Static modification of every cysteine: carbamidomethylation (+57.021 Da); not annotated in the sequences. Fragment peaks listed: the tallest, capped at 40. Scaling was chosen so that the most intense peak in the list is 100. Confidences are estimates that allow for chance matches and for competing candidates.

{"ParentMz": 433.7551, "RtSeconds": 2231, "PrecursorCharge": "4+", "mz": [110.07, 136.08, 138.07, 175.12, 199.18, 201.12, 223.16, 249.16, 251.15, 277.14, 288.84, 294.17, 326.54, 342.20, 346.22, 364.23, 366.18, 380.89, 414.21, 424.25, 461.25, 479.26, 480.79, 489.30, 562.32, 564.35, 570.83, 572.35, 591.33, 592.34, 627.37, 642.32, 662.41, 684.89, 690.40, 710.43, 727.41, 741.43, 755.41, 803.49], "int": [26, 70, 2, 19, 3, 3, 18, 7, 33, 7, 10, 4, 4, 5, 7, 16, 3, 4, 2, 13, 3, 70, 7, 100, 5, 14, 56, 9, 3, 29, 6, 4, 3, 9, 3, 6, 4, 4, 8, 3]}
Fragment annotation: {"175.12": "y1", "288.84": "y7 3+", "489.30": "y8 2+", "326.54": "y8 3+", "570.83": "y9 2+", "380.89": "y9 3+", "627.37": "y10 2+", "684.89": "y11 2+", "741.43": "y12 2+", "251.15": "b2", "364.23": "b3", "479.26": "b4", "592.34": "b5", "755.41": "b6", "710.43": "y6-NH3", "424.25": "y7-NH3 2+", "480.79": "y8-NH3 2+", "562.32": "y9-NH3 2+", "346.22": "b3-H2O", "461.25": "b4-H2O", "223.16": "a2", "564.35": "a5", "727.41": "a6", "201.12": "internal SL", "294.17": "internal HR", "342.20": "internal LLD", "414.21": "internal YLH", "110.07": "imm(H)", "136.08": "imm(Y)"}
Matches:
1. HLLDIYLHRPSLVR (secure)
Modified residues: none
Molecular formula: C80H130N24O19
Error: -1.8 ppm
Share of listed intensity explained: 92%
Bond coverage: 7 of 13
Precursor neutral mass: 1730.991 Da
Order not shown by the fragments: H1-L2, H8-V13

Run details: The sample analysed here came from Prevotella intermedia ATCC 25611 = DSM 20706. Sample details: strain: ATCC 25611. Digested with trypsin. The instrument used was Orbitrap Fusion Lumos.